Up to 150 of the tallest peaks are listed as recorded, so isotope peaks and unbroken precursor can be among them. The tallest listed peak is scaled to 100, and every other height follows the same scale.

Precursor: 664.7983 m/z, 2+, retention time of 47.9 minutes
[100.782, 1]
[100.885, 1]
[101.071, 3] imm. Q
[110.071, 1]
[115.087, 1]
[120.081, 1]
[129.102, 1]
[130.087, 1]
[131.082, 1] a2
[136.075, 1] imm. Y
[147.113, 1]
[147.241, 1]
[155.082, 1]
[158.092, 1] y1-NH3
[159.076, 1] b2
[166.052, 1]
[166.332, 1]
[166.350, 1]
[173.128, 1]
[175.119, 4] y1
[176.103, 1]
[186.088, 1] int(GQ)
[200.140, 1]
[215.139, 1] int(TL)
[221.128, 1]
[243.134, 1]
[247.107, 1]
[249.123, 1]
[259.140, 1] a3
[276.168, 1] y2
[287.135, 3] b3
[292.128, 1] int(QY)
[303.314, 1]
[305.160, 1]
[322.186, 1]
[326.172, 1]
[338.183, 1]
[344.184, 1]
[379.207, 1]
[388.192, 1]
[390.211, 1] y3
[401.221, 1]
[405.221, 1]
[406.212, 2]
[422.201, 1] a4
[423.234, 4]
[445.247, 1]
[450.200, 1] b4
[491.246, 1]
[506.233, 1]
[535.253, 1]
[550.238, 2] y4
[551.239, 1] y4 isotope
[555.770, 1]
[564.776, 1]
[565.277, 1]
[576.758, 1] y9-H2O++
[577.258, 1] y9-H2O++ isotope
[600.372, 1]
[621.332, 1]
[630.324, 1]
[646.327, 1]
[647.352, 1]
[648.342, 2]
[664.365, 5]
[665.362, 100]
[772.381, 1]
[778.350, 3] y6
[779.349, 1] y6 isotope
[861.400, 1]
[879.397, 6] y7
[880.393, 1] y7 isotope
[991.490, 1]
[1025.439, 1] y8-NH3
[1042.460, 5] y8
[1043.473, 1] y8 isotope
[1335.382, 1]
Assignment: TGQYTLDC[Carbamidomethyl]NTR (prob. 99%)
Formula: C53H85N17O21S; Mass error: -0.5 ppm; Share of listed intensity explained: 21%; Backbone bonds with an ion: 8 of 10; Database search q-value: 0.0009; Order taken from the database: T1-G2, L6-D7

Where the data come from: Peptides were generated by digestion with trypsin. Fragmentation type: HCD.